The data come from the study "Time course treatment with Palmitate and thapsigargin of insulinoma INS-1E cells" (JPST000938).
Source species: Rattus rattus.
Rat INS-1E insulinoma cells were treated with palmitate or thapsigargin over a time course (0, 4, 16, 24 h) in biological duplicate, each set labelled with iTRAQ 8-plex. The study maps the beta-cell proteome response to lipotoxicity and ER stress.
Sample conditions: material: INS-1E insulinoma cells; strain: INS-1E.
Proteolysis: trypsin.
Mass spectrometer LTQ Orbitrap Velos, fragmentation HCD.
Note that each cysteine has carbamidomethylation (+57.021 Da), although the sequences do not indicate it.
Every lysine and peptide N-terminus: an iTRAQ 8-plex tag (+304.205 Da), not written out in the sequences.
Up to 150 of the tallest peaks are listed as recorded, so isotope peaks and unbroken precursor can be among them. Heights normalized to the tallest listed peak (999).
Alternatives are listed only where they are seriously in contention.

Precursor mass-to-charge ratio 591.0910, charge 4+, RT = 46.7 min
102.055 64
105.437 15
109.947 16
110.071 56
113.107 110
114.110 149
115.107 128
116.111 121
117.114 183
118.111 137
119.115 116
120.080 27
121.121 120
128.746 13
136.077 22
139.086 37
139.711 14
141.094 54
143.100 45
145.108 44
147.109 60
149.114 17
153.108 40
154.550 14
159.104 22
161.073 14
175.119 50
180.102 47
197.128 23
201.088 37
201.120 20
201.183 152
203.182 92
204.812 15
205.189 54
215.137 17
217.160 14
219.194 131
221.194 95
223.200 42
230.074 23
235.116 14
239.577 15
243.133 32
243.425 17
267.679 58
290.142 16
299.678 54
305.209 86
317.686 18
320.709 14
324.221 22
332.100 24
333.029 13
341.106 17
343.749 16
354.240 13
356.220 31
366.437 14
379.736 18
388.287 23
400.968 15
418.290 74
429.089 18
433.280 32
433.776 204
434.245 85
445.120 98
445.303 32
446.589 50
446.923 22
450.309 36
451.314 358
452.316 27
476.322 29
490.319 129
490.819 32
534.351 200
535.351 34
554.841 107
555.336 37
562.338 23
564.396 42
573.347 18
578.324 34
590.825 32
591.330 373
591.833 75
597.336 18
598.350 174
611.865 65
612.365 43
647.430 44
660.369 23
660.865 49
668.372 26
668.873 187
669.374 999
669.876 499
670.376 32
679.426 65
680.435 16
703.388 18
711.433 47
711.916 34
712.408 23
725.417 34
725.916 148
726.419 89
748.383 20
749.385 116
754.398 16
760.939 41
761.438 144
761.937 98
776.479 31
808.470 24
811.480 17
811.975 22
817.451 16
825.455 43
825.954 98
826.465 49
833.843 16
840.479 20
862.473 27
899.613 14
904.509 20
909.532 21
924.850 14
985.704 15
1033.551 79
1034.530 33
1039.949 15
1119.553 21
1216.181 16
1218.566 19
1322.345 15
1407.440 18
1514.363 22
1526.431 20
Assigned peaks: 451.314 y1 +K | 598.350 y2 +M[Oxidation] | 299.678 y2++ | 711.433 y3 +I | 356.220 y3++ | 840.479 y4 +E | 433.776 b2++ +EK | 490.319 b3++ +L | 554.841 b4++ +E | 611.865 b5++ +N | 669.374 b6++ +D | 725.916 b7++ +I | 761.438 b8++ +A | 825.954 b9++ +E | 534.351 y2-CH4SO | 267.679 y2-CH4SO++ | 647.430 y3-CH4SO | 324.221 y3-CH4SO++ | 776.479 y4-CH4SO | 660.369 b6-H2O++ | 660.865 b6-NH3++ | 817.451 b9-NH3++ | 201.088 internal AE | 215.137 internal LE-CO | 230.074 internal ND | 243.133 internal LE | 102.055 immonium E | 305.209 tag ion | 113.107 reporter ion | 114.110 reporter ion | 115.107 reporter ion | 116.111 reporter ion | 117.114 reporter ion | 118.111 reporter ion | 119.115 reporter ion | 121.121 reporter ion | 452.316 y1 M+1 | 490.819 b3++ M+1 | 535.351 y2-CH4SO M+1 | 555.336 b4++ M+1 | 612.365 b5++ M+1 | 669.876 b6++ M+1 | 670.376 b6++ M+2 | 726.419 b7++ M+1 | 761.937 b8++ M+1 | 826.465 b9++ M+1
Proposed sequence: EKLENDIAEIM[Oxidation]K
ID confidence: 99%
Close rivals: -
Modified residues: oxidation on M11
Elemental formula: C82[13C]21H177N24[15N]3O32S
Calculated monoisotopic mass: 2360.3389 Da
Explained intensity: 59%
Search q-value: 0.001
Observed mass: 2360.335 Da
Residues whose order the peaks leave open: E1-K2